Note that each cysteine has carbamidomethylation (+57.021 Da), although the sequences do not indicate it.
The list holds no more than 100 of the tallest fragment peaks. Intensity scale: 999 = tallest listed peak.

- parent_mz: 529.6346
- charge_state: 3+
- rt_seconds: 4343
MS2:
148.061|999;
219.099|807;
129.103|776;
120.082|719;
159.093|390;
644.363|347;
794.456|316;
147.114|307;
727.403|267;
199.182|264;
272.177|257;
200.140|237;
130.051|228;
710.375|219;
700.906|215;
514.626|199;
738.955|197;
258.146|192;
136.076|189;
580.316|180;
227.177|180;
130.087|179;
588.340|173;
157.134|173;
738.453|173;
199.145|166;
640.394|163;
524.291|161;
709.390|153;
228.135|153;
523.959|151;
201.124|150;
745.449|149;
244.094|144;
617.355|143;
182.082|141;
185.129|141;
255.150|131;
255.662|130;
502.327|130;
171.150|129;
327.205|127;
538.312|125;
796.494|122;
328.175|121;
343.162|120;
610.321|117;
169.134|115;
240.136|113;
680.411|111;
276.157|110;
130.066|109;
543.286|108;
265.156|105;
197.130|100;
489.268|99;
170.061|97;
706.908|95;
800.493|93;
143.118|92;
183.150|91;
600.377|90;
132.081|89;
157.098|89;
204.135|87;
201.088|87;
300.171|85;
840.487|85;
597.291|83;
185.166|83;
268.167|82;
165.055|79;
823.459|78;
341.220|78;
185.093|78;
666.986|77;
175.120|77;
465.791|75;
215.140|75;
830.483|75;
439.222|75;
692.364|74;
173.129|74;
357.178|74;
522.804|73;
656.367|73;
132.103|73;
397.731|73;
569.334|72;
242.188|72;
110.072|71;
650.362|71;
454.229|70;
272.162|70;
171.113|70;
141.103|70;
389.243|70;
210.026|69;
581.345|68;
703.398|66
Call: WLKDDALKDLIEK (prob. 99%)
Modified residues: none | Error: +6.6 ppm | Explained intensity: 25% | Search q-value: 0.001 | Precursor neutral mass: 1585.882 Da | Stretches of unproven order: D5-L7
What each peak is:
129.103	y(1)-H2O
130.087	y(1)-NH3
147.114	y(1)
159.093	imm(W)
258.146	y(2)-H2O
272.177	a(2)
276.157	y(2)
300.171	b(2)
389.243	y(3)
502.327	y(4)
522.804	y(9)²⁺
523.959	prec-NH3³⁺
524.291	prec-NH3³⁺+i
580.316	y(10)²⁺
617.355	y(5)
644.363	y(11)²⁺
656.367	b(11)²⁺
700.906	y(12)²⁺
745.449	y(6)

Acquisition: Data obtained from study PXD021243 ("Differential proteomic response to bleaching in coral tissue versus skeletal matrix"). The sample: organism: Montipora capitata; material: skeletal matrix; treatment: non-bleached. The digestion used trypsin. Spectra were recorded on Q Exactive using HCD fragmentation.